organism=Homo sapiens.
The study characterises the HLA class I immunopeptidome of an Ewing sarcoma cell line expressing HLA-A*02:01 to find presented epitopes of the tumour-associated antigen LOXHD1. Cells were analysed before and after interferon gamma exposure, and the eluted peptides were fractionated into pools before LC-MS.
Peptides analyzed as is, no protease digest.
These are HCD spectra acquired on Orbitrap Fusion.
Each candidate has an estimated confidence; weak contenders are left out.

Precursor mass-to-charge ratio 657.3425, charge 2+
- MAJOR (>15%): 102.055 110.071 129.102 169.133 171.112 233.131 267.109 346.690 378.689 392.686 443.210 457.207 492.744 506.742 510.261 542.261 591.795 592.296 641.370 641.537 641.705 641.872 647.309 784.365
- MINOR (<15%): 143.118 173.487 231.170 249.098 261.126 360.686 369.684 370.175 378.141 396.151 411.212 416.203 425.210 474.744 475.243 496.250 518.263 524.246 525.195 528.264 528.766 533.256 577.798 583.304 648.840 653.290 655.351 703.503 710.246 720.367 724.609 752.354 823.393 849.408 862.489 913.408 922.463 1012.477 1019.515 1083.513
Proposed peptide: M(+15.99)LKEEHEVAVL - high, 99%
PTMs: oxidation on M1
Elemental formula: C57H96N14O19S
Calculated mass: 1312.6697 Da
Error: +0.6 ppm
Bond coverage: 8 of 10
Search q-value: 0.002
Species: Homo sapiens
Neutral mass: 1312.670 Da
Annotation: 102.055 (Imm-E), 110.071 (Imm-H), 143.118 (internal VA-CO), 171.112 (internal VA), 231.170 (y2), 233.131 (a2), 249.098 (internal EH-H2O), 261.126 (b2), 267.109 (internal EH), 378.141 (internal EEH-H2O), 392.686 (b6++), 396.151 (internal EEH), 457.207 (b7++), 506.742 (b8++), 518.263 (b4), 524.246 (internal KEEH), 525.195 (internal EEHE), 533.256 (b9-H2O++), 542.261 (b9++), 583.304 (b5-CH4SO), 591.795 (b10++), 592.296 (b10++ 13C), 647.309 (b5), 720.367 (b6-CH4SO), 784.365 (b6), 849.408 (b7-CH4SO), 913.408 (b7), 1012.477 (b8), 1019.515 (b9-CH4SO), 1083.513 (b9)